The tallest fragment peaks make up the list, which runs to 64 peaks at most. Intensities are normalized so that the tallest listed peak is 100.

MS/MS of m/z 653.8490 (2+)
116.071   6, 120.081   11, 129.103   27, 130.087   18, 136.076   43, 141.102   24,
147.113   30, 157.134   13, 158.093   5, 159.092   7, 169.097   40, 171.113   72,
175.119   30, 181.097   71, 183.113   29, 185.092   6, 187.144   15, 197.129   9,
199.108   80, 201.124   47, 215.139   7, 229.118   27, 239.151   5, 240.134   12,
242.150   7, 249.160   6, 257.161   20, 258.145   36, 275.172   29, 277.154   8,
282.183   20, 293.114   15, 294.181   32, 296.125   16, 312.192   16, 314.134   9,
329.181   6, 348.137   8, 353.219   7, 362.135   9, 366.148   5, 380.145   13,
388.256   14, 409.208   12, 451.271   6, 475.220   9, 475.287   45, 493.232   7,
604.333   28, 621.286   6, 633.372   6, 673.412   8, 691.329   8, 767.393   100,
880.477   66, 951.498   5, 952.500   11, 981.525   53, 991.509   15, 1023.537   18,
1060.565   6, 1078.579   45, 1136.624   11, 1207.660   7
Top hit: LDPTIYESLQK
Probability correct: 0.99
Bond coverage: 9 of 10
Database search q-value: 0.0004
Marked peaks:
116.071   6 <unknown>, 120.081   11 <unknown>, 129.103   27 <y(1)-18>, 130.087   18 <y(1)-17>, 136.076   43 <imm Y>, 141.102   24 <unknown>,
147.113   30 <y(1)>, 157.134   13 <unknown>, 158.093   5 <unknown>, 159.092   7 <unknown>, 169.097   40 <unknown>, 171.113   72 <internal PT-28>,
175.119   30 <unknown>, 181.097   71 <internal PT-18>, 183.113   29 <unknown>, 185.092   6 <unknown>, 187.144   15 <internal TI-28>, 197.129   9 <internal TI-18>,
199.108   80 <internal PT>, 201.124   47 <a(2)>, 215.139   7 <internal TI>, 229.118   27 <b(2)>, 239.151   5 <unknown>, 240.134   12 <unknown>,
242.150   7 <internal LQ>, 249.160   6 <internal IY-28>, 257.161   20 <y(2)-18>, 258.145   36 <y(2)-17>, 275.172   29 <y(2)>, 277.154   8 <internal IY>,
282.183   20 <unknown>, 293.114   15 <internal YE>, 294.181   32 <internal PTI-18>, 296.125   16 <internal DPT-18>, 312.192   16 <internal PTI>, 314.134   9 <internal DPT>,
329.181   6 <internal SLQ>, 348.137   8 <unknown>, 353.219   7 <unknown>, 362.135   9 <internal YES-18>, 366.148   5 <unknown>, 380.145   13 <internal YES>,
388.256   14 <y(3)>, 409.208   12 <b(4)-18>, 451.271   6 <unknown>, 475.220   9 <unknown>, 475.287   45 <y(4)>, 493.232   7 <internal IYES>,
604.333   28 <y(5)>, 621.286   6 <unknown>, 633.372   6 <unknown>, 673.412   8 <unknown>, 691.329   8 <internal PTIYES>, 767.393   100 <y(6)>,
880.477   66 <y(7)>, 951.498   5 <unknown>, 952.500   11 <unknown>, 981.525   53 <y(8)>, 991.509   15 <unknown>, 1023.537   18 <unknown>,
1060.565   6 <y(9)-18>, 1078.579   45 <y(9)>, 1136.624   11 <unknown>, 1207.660   7 <unknown>

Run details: The study's record names Spodoptera frugiperda and Trichoplusia ni. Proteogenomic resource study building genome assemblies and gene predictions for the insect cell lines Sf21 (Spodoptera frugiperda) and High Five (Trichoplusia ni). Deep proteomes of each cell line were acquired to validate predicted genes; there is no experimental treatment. Experimental condition: strain: Sf21; material: cells; extract: tryptic peptides, high pH reversed-phase prefractionated; method: MaxQuant Andromeda peak list, HCD FTMS. Digest: trypsin. Note that fragments of known charge are reported as if singly charged.